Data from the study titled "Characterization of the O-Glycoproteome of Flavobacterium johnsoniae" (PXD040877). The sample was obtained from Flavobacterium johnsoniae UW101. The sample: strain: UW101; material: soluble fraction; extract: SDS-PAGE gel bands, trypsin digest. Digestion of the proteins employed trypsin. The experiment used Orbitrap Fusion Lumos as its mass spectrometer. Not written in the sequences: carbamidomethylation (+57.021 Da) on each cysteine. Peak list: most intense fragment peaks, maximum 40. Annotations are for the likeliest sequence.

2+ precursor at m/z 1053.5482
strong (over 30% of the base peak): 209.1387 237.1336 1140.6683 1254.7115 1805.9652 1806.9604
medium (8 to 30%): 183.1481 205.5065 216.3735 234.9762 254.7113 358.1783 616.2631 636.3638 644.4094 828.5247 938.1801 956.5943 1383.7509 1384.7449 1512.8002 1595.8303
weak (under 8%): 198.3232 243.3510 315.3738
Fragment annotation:
y5	644.4094
y7 +AI	828.5247
y8 +Q	956.5943
y10 +PS	1140.6683
y11 +N	1254.7115
y12 +E	1383.7509
y13 +E	1512.8002
b2 +HV	237.1336
y14-CH4SO	1595.8303
y16-CH4SO	1805.9652
a2	209.1387
int(PLM(ox))	358.1783
int(PLM(ox)EE)	616.2631
y12 isotope	1384.7449
y16-CH4SO isotope	1806.9604
Likeliest peptide: HVPLM(ox)EENPSQAILTNIR(me2)
Posterior probability: 0.35
Not ruled out: something unlisted [0.65]